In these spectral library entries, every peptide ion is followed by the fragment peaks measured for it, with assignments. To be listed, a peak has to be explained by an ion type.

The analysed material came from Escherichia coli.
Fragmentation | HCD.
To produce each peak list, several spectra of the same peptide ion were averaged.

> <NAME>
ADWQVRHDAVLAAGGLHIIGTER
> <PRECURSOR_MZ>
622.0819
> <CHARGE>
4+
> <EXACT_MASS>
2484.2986
#Ion m/z | intensity [%] | ion
175.120 | 41 | y1
304.164 | 25 | y2
373.153 | 18 | b3
413.235 | 34 | y7++
447.225 | 21 | b7++
462.233 | 46 | y4
504.739 | 56 | b8++
526.802 | 19 | y10++
540.255 | 68 | b9++
562.318 | 40 | y11++
575.319 | 100 | y5
589.792 | 44 | b10++
597.837 | 53 | y12++
646.336 | 27 | b11++
654.380 | 42 | y13++
662.379 | 18 | y19+++
681.855 | 25 | b12++
688.404 | 69 | y6
774.394 | 35 | b15++
1052.589 | 21 | y10
1123.632 | 18 | y11
END
Estimated confidence: 99%

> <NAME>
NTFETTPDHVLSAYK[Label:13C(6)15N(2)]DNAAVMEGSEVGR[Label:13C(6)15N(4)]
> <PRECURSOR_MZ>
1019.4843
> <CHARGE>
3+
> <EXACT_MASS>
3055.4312
#Ion m/z | intensity [%] | ion
110.071 | 53 | imm. H
120.080 | 100 | imm. F
136.075 | 58 | imm. Y
143.081 | 19 | AA internal
185.091 | 12 | PD-CO internal
185.127 | 23 | y1
188.102 | 27 | a2
198.087 | 23 | b2-H2O
199.071 | 6 | b2-NH3
209.139 | 9 | HV-CO internal
213.086 | 11 | PD internal
216.097 | 43 | b2
221.128 | 13 | TF-CO internal
230.076 | 6 | DN internal
237.133 | 11 | HV internal
242.148 | 16 | y2
249.122 | 17 | TF internal
253.092 | 8 | DH internal
277.117 | 17 | FE internal
301.114 | 7 | DNA internal
341.216 | 16 | y3
345.155 | 14 | b3-H2O
350.144 | 25 | PDH internal
360.154 | 9 | VME internal
363.164 | 16 | b3
449.212 | 14 | PDHV internal
562.298 | 8 | PDHVL internal
614.311 | 41 | y6
743.353 | 22 | y7
874.393 | 51 | y8
973.460 | 37 | y9
1044.496 | 31 | y10
1115.535 | 14 | y11
1229.574 | 20 | y12
1344.605 | 19 | y13
1480.711 | 8 | y14
1914.923 | 6 | y18
END
Estimated confidence: 99%

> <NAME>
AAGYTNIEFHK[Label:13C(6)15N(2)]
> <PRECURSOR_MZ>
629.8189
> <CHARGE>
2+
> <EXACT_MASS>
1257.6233
#Ion m/z | intensity [%] | ion
101.071 | 19 | AG-CO internal
102.055 | 11 | imm. E
110.071 | 100 | imm. H
115.087 | 32 | a2
120.081 | 25 | imm. F
129.066 | 7 | AG internal
136.075 | 90 | imm. Y
137.116 | 23 | y1-H2O
143.081 | 25 | b2
155.127 | 10 | y1
193.097 | 29 | GY-CO internal
200.103 | 15 | b3
200.139 | 30 | NI-CO internal
215.139 | 5 | IE-CO internal
216.097 | 11 | TN internal
221.092 | 6 | GY internal
228.134 | 8 | NI internal
243.133 | 4 | IE internal
257.139 | 5 | FH-CO internal
274.174 | 16 | y2-H2O
285.134 | 17 | FH internal
292.185 | 23 | y2
414.176 | 7 | EFH internal
439.253 | 13 | y3
550.287 | 4 | y4-H2O
568.296 | 9 | y4
681.379 | 5 | y5
795.423 | 7 | y6
896.470 | 11 | y7
END
Estimated confidence: 99%